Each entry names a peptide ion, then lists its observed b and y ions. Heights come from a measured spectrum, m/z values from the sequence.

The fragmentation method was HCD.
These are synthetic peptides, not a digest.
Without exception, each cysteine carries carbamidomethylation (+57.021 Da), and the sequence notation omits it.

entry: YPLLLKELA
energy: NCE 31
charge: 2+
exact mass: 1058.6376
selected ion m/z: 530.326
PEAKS
    peak_mz:203.139, rel:120, assignment:y(2)+
    peak_mz:261.123, rel:310, assignment:b(2)+
    peak_mz:332.182, rel:20, assignment:y(3)+
    peak_mz:374.207, rel:150, assignment:b(3)+
    peak_mz:429.260, rel:40, assignment:b(7)++
    peak_mz:448.794, rel:999, assignment:y(8)++
    peak_mz:460.277, rel:220, assignment:y(4)+
    peak_mz:485.802, rel:60, assignment:b(8)++
    peak_mz:487.292, rel:100, assignment:b(4)+
    peak_mz:573.361, rel:310, assignment:y(5)+
    peak_mz:600.376, rel:60, assignment:b(5)+
    peak_mz:686.445, rel:450, assignment:y(6)+
    peak_mz:728.471, rel:40, assignment:b(6)+
    peak_mz:799.529, rel:350, assignment:y(7)+
    peak_mz:857.513, rel:110, assignment:b(7)+
    peak_mz:896.582, rel:150, assignment:y(8)+
    peak_mz:970.597, rel:30, assignment:b(8)+
//

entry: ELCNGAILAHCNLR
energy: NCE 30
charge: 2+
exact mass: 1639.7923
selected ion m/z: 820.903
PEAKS
    peak_mz:175.119, rel:170, assignment:y(1)+
    peak_mz:243.134, rel:42, assignment:b(2)+
    peak_mz:402.246, rel:64, assignment:y(3)+
    peak_mz:403.165, rel:106, assignment:b(3)+
    peak_mz:498.774, rel:42, assignment:y(8)++
    peak_mz:562.277, rel:298, assignment:y(4)+
    peak_mz:562.803, rel:85, assignment:y(10)++
    peak_mz:619.825, rel:85, assignment:y(11)++
    peak_mz:645.266, rel:128, assignment:b(6)+
    peak_mz:699.336, rel:553, assignment:y(5)+
    peak_mz:699.840, rel:404, assignment:y(12)++
    peak_mz:758.350, rel:64, assignment:b(7)+
    peak_mz:770.373, rel:808, assignment:y(6)+
    peak_mz:883.457, rel:999, assignment:y(7)+
    peak_mz:996.541, rel:617, assignment:y(8)+
    peak_mz:1067.578, rel:213, assignment:y(9)+
    peak_mz:1124.599, rel:340, assignment:y(10)+
    peak_mz:1238.642, rel:298, assignment:y(11)+
    peak_mz:1398.673, rel:85, assignment:y(12)+
//

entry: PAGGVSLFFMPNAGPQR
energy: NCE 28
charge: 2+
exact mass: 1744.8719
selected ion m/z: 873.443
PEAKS
    peak_mz:169.097, rel:100, assignment:b(2)+
    peak_mz:175.119, rel:40, assignment:y(1)+
    peak_mz:226.119, rel:90, assignment:b(3)+
    peak_mz:283.140, rel:310, assignment:b(4)+
    peak_mz:382.208, rel:500, assignment:b(5)+
    peak_mz:400.230, rel:50, assignment:y(3)+
    peak_mz:457.252, rel:120, assignment:y(4)+
    peak_mz:469.241, rel:210, assignment:b(6)+
    peak_mz:528.289, rel:50, assignment:y(5)+
    peak_mz:582.325, rel:170, assignment:b(7)+
    peak_mz:642.332, rel:40, assignment:y(6)+
    peak_mz:729.393, rel:190, assignment:b(8)+
    peak_mz:739.385, rel:999, assignment:y(7)+
    peak_mz:789.398, rel:20, assignment:y(15)++
    peak_mz:870.425, rel:490, assignment:y(8)+
    peak_mz:876.461, rel:140, assignment:b(9)+
    peak_mz:1007.502, rel:150, assignment:b(10)+
    peak_mz:1017.493, rel:689, assignment:y(9)+
    peak_mz:1164.562, rel:719, assignment:y(10)+
    peak_mz:1277.646, rel:230, assignment:y(11)+
    peak_mz:1289.635, rel:20, assignment:b(13)+
    peak_mz:1346.656, rel:20, assignment:b(14)+
    peak_mz:1364.678, rel:539, assignment:y(12)+
    peak_mz:1463.746, rel:40, assignment:y(13)+
    peak_mz:1520.768, rel:30, assignment:y(14)+
    peak_mz:1577.789, rel:60, assignment:y(15)+
    peak_mz:1648.826, rel:10, assignment:y(16)+
//

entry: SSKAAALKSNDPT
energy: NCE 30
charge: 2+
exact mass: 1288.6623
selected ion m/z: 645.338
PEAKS
    peak_mz:175.071, rel:30, assignment:b(2)+
    peak_mz:217.118, rel:999, assignment:y(2)+
    peak_mz:303.166, rel:120, assignment:b(3)+
    peak_mz:332.145, rel:80, assignment:y(3)+
    peak_mz:374.203, rel:290, assignment:b(4)+
    peak_mz:445.241, rel:140, assignment:b(5)+
    peak_mz:479.769, rel:30, assignment:b(10)++
    peak_mz:516.278, rel:110, assignment:b(6)+
    peak_mz:533.220, rel:30, assignment:y(5)+
    peak_mz:537.283, rel:230, assignment:b(11)++
    peak_mz:558.306, rel:240, assignment:y(11)++
    peak_mz:585.809, rel:40, assignment:b(12)++
    peak_mz:601.822, rel:40, assignment:y(12)++
    peak_mz:629.362, rel:160, assignment:b(7)+
    peak_mz:661.315, rel:150, assignment:y(6)+
    peak_mz:757.457, rel:50, assignment:b(8)+
    peak_mz:774.399, rel:120, assignment:y(7)+
    peak_mz:844.489, rel:10, assignment:b(9)+
    peak_mz:845.436, rel:160, assignment:y(8)+
    peak_mz:916.473, rel:200, assignment:y(9)+
    peak_mz:958.532, rel:30, assignment:b(10)+
    peak_mz:987.511, rel:200, assignment:y(10)+
    peak_mz:1073.559, rel:280, assignment:b(11)+
    peak_mz:1115.605, rel:10, assignment:y(11)+
//

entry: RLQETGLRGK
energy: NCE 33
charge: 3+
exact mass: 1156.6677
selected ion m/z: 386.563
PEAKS
    peak_mz:147.113, rel:360, assignment:y(1)+
    peak_mz:199.629, rel:60, assignment:b(3)++
    peak_mz:204.134, rel:70, assignment:y(2)+
    peak_mz:265.674, rel:90, assignment:y(5)++
    peak_mz:270.192, rel:659, assignment:b(2)+
    peak_mz:360.235, rel:120, assignment:y(3)+
    peak_mz:398.251, rel:679, assignment:b(3)+
    peak_mz:473.319, rel:260, assignment:y(4)+
    peak_mz:527.294, rel:420, assignment:b(4)+
    peak_mz:530.341, rel:999, assignment:y(5)+
    peak_mz:631.389, rel:330, assignment:y(6)+
    peak_mz:685.363, rel:60, assignment:b(6)+
    peak_mz:760.431, rel:70, assignment:y(7)+
//

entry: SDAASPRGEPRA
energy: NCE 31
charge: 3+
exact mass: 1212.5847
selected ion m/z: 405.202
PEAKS
    peak_mz:203.066, rel:320, assignment:b(2)+
    peak_mz:274.103, rel:60, assignment:b(3)+
    peak_mz:343.209, rel:559, assignment:y(3)+
    peak_mz:391.717, rel:90, assignment:y(7)++
    peak_mz:435.233, rel:330, assignment:y(8)++
    peak_mz:470.752, rel:649, assignment:y(9)++
    peak_mz:506.270, rel:999, assignment:y(10)++
    peak_mz:529.273, rel:60, assignment:y(5)+
    peak_mz:563.784, rel:300, assignment:y(11)++
//

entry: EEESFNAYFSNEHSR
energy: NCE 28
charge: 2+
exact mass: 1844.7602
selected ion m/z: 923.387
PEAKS
    peak_mz:175.119, rel:100, assignment:y(1)+
    peak_mz:259.092, rel:190, assignment:b(2)+
    peak_mz:262.151, rel:190, assignment:y(2)+
    peak_mz:388.135, rel:130, assignment:b(3)+
    peak_mz:399.210, rel:250, assignment:y(3)+
    peak_mz:475.167, rel:110, assignment:b(4)+
    peak_mz:520.233, rel:50, assignment:y(8)++
    peak_mz:528.253, rel:110, assignment:y(4)+
    peak_mz:612.773, rel:40, assignment:y(10)++
    peak_mz:622.235, rel:40, assignment:b(5)+
    peak_mz:642.295, rel:170, assignment:y(5)+
    peak_mz:686.307, rel:110, assignment:y(11)++
    peak_mz:729.327, rel:649, assignment:y(6)+
    peak_mz:729.823, rel:180, assignment:y(12)++
    peak_mz:736.278, rel:40, assignment:b(6)+
    peak_mz:794.345, rel:250, assignment:y(13)++
    peak_mz:807.316, rel:170, assignment:b(7)+
    peak_mz:876.396, rel:999, assignment:y(7)+
    peak_mz:970.379, rel:30, assignment:b(8)+
    peak_mz:1039.459, rel:939, assignment:y(8)+
    peak_mz:1110.496, rel:500, assignment:y(9)+
    peak_mz:1224.539, rel:679, assignment:y(10)+
    peak_mz:1371.608, rel:180, assignment:y(11)+
    peak_mz:1458.640, rel:140, assignment:y(12)+
//

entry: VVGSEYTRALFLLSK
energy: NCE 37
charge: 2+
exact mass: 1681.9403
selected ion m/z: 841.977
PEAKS
    peak_mz:147.113, rel:350, assignment:y(1)+
    peak_mz:199.144, rel:350, assignment:b(2)+
    peak_mz:234.145, rel:999, assignment:y(2)+
    peak_mz:256.166, rel:100, assignment:b(3)+
    peak_mz:343.198, rel:30, assignment:b(4)+
    peak_mz:347.229, rel:330, assignment:y(3)+
    peak_mz:446.730, rel:30, assignment:b(8)++
    peak_mz:460.313, rel:130, assignment:y(4)+
    peak_mz:482.248, rel:120, assignment:b(9)++
    peak_mz:538.790, rel:60, assignment:b(10)++
    peak_mz:607.381, rel:80, assignment:y(5)+
    peak_mz:612.325, rel:40, assignment:b(11)++
    peak_mz:720.465, rel:10, assignment:y(6)+
    peak_mz:742.909, rel:60, assignment:y(13)++
    peak_mz:791.503, rel:30, assignment:y(7)+
    peak_mz:792.443, rel:70, assignment:y(14)++
    peak_mz:892.452, rel:90, assignment:b(8)+
    peak_mz:947.604, rel:30, assignment:y(8)+
    peak_mz:963.489, rel:200, assignment:b(9)+
    peak_mz:1076.573, rel:330, assignment:b(10)+
    peak_mz:1211.715, rel:100, assignment:y(10)+
    peak_mz:1223.642, rel:569, assignment:b(11)+
    peak_mz:1336.726, rel:400, assignment:b(12)+
    peak_mz:1340.757, rel:60, assignment:y(11)+
    peak_mz:1427.789, rel:50, assignment:y(12)+
    peak_mz:1449.810, rel:150, assignment:b(13)+
    peak_mz:1484.811, rel:350, assignment:y(13)+
    peak_mz:1536.842, rel:40, assignment:b(14)+
    peak_mz:1583.879, rel:30, assignment:y(14)+
//

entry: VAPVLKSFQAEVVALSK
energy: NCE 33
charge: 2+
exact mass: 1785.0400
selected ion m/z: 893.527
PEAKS
    peak_mz:147.113, rel:210, assignment:y(1)+
    peak_mz:171.113, rel:150, assignment:b(2)+
    peak_mz:234.145, rel:519, assignment:y(2)+
    peak_mz:268.166, rel:509, assignment:b(3)+
    peak_mz:347.229, rel:270, assignment:y(3)+
    peak_mz:367.234, rel:300, assignment:b(4)+
    peak_mz:418.266, rel:470, assignment:y(4)+
    peak_mz:480.318, rel:180, assignment:b(5)+
    peak_mz:485.790, rel:30, assignment:b(9)++
    peak_mz:517.334, rel:260, assignment:y(5)+
    peak_mz:521.308, rel:30, assignment:b(10)++
    peak_mz:585.830, rel:350, assignment:b(11)++
    peak_mz:608.413, rel:50, assignment:b(6)+
    peak_mz:616.403, rel:160, assignment:y(6)+
    peak_mz:635.364, rel:230, assignment:b(12)++
    peak_mz:653.872, rel:220, assignment:y(12)++
    peak_mz:684.898, rel:30, assignment:b(13)++
    peak_mz:695.445, rel:100, assignment:b(7)+
    peak_mz:710.414, rel:280, assignment:y(13)++
    peak_mz:720.417, rel:30, assignment:b(14)++
    peak_mz:745.445, rel:110, assignment:y(7)+
    peak_mz:759.948, rel:50, assignment:y(14)++
    peak_mz:808.475, rel:999, assignment:y(15)++
    peak_mz:816.483, rel:200, assignment:y(8)+
    peak_mz:842.513, rel:40, assignment:b(8)+
    peak_mz:843.993, rel:150, assignment:y(16)++
    peak_mz:944.541, rel:150, assignment:y(9)+
    peak_mz:970.572, rel:60, assignment:b(9)+
    peak_mz:1041.609, rel:50, assignment:b(10)+
    peak_mz:1091.609, rel:250, assignment:y(10)+
    peak_mz:1170.652, rel:180, assignment:b(11)+
    peak_mz:1178.642, rel:879, assignment:y(11)+
    peak_mz:1269.720, rel:240, assignment:b(12)+
    peak_mz:1306.737, rel:509, assignment:y(12)+
    peak_mz:1419.821, rel:250, assignment:y(13)+
    peak_mz:1518.889, rel:100, assignment:y(14)+
    peak_mz:1615.942, rel:90, assignment:y(15)+
//

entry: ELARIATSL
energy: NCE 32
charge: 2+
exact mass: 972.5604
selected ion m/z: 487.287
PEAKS
    peak_mz:132.102, rel:999, assignment:y(1)+
    peak_mz:219.134, rel:430, assignment:y(2)+
    peak_mz:243.134, rel:140, assignment:b(2)+
    peak_mz:470.272, rel:60, assignment:b(4)+
    peak_mz:654.393, rel:80, assignment:b(6)+
    peak_mz:660.404, rel:90, assignment:y(6)+
    peak_mz:731.441, rel:220, assignment:y(7)+
    peak_mz:755.441, rel:150, assignment:b(7)+
    peak_mz:842.473, rel:380, assignment:b(8)+
//

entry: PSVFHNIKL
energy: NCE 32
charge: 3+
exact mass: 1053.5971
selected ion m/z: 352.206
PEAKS
    peak_mz:132.102, rel:806, assignment:y(1)+
    peak_mz:185.092, rel:774, assignment:b(2)+
    peak_mz:260.197, rel:999, assignment:y(2)+
    peak_mz:284.160, rel:741, assignment:b(3)+
    peak_mz:284.648, rel:612, assignment:b(5)++
    peak_mz:312.695, rel:226, assignment:y(5)++
    peak_mz:341.669, rel:677, assignment:b(6)++
    peak_mz:373.281, rel:97, assignment:y(3)+
    peak_mz:386.229, rel:226, assignment:y(6)++
    peak_mz:398.211, rel:64, assignment:b(7)++
    peak_mz:431.229, rel:226, assignment:b(4)+
    peak_mz:487.324, rel:322, assignment:y(4)+
    peak_mz:568.288, rel:354, assignment:b(5)+
    peak_mz:624.383, rel:290, assignment:y(5)+
    peak_mz:682.331, rel:226, assignment:b(6)+
    peak_mz:771.451, rel:258, assignment:y(6)+
//

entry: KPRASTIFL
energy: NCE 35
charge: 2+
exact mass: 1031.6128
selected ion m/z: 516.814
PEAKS
    peak_mz:132.102, rel:230, assignment:y(1)+
    peak_mz:279.170, rel:669, assignment:y(2)+
    peak_mz:321.190, rel:100, assignment:b(6)++
    peak_mz:377.732, rel:290, assignment:b(7)++
    peak_mz:382.256, rel:30, assignment:b(3)+
    peak_mz:451.266, rel:240, assignment:b(8)++
    peak_mz:453.293, rel:20, assignment:b(4)+
    peak_mz:540.325, rel:20, assignment:b(5)+
    peak_mz:641.373, rel:280, assignment:b(6)+
    peak_mz:754.457, rel:999, assignment:b(7)+
    peak_mz:807.472, rel:10, assignment:y(7)+
    peak_mz:901.525, rel:230, assignment:b(8)+
    peak_mz:904.525, rel:130, assignment:y(8)+
//

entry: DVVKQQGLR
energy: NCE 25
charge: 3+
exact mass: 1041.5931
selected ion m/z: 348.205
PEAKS
    peak_mz:175.119, rel:130, assignment:y(1)+
    peak_mz:215.103, rel:150, assignment:b(2)+
    peak_mz:288.203, rel:40, assignment:y(2)+
    peak_mz:301.174, rel:10, assignment:y(5)++
    peak_mz:345.224, rel:170, assignment:y(3)+
    peak_mz:365.222, rel:579, assignment:y(6)++
    peak_mz:414.756, rel:999, assignment:y(7)++
    peak_mz:464.290, rel:30, assignment:y(8)++
    peak_mz:473.283, rel:210, assignment:y(4)+
    peak_mz:570.325, rel:20, assignment:b(5)+
    peak_mz:601.342, rel:849, assignment:y(5)+
    peak_mz:729.437, rel:80, assignment:y(6)+
//